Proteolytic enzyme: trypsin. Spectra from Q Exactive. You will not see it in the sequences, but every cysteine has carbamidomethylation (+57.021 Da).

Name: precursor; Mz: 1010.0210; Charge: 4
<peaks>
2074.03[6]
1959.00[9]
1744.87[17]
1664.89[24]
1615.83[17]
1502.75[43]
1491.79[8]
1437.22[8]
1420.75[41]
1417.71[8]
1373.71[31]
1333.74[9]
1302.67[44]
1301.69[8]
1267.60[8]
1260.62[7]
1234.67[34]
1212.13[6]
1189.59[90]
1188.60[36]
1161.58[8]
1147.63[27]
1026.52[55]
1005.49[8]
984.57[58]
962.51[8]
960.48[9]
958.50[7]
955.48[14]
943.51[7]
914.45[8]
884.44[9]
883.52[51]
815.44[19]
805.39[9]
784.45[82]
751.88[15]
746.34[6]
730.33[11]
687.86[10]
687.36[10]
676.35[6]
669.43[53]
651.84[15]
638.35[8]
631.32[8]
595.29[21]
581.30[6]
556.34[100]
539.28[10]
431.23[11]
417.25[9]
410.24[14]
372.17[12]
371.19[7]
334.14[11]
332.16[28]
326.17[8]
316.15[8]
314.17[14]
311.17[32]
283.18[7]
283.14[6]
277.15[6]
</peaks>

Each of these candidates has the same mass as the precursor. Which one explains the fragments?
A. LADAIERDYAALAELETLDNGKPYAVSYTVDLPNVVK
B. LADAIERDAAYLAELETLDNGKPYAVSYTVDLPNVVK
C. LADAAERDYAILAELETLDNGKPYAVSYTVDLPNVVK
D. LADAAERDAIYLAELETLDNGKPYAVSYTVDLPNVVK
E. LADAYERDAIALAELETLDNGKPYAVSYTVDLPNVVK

LADAIERDAAYLAELETLDNGKPYAVSYTVDLPNVVK (B).

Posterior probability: 0.99
Fragment assignments: 277.15 internal YL; 283.18 internal GKP; 311.17 internal PNV; 314.17 internal AIE; 316.15 internal TVD; 326.17 internal DLP; 332.16 internal PYA; 371.19 b4; 410.24 internal PNVV; 431.23 internal PYAV; 556.34 y5; 595.29 b11^2; 651.84 b12^2; 669.43 y6; 687.36 b13^2; 687.86 b13^2 iso1; 751.88 b14^2; 784.45 y7; 883.52 y8; 884.44 b8; 955.48 b9; 984.57 y9; 1026.52 b10; 1147.63 y10; 1161.58 a11; 1189.59 b11; 1234.67 y11; 1302.67 b12; 1333.74 y12; 1373.71 b13; 1502.75 b14; 1615.83 b15; 1664.89 y15; 1744.87 b16; 1959.00 b18; 2074.03 b19